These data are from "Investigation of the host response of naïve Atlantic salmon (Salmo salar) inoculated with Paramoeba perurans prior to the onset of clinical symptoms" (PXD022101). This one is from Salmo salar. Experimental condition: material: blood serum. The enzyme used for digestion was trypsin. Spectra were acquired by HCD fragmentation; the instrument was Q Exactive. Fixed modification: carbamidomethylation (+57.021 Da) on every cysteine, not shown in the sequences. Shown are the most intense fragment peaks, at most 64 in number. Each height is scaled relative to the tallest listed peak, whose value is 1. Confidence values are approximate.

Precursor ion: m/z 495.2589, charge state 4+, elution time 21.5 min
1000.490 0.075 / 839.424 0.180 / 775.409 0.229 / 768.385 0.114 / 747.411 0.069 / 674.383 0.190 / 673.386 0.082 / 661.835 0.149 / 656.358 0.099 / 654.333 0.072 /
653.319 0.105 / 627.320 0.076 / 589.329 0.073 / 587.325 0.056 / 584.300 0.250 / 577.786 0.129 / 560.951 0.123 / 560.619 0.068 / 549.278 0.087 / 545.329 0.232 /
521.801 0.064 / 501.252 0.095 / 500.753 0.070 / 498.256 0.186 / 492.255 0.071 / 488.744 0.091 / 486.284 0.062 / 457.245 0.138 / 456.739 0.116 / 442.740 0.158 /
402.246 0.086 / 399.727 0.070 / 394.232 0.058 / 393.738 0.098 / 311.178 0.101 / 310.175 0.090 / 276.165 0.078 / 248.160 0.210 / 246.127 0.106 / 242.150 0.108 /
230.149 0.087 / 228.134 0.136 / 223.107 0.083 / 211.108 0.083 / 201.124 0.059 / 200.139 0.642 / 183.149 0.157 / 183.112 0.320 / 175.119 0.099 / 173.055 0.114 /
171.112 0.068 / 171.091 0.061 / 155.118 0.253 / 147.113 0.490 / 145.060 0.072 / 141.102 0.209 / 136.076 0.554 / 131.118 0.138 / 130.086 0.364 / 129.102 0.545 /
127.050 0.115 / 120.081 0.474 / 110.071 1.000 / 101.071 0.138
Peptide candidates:
  NLASRPYSLHANGVSYTK (secure, 99%)
Elemental formula: C87H136N26O27
Cleavages seen: 8 of 17
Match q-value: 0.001
Protein match: ferroxidase (f5, A0A1S3NXF1)
Residues: 1485-1502
Precursor neutral mass: 1977.006 Da
Fragment annotation: imm(H) (110.07), y1-H2O (129.10), y1-NH3 (130.09), imm(Y) (136.08), y1 (147.11), int. SL-H2O (183.11), a2 (200.14), int. SL (201.12), b2-NH3 (211.11), b2 (228.13), y2-H2O (230.15), y2 (248.16), b6-H2O^2+ (311.18), y9^2+ (488.74), y4 (498.26), y15^3+ (560.62), y15^3+ iso1 (560.95), y16^3+ (584.30), y7 (768.39), y8 (839.42)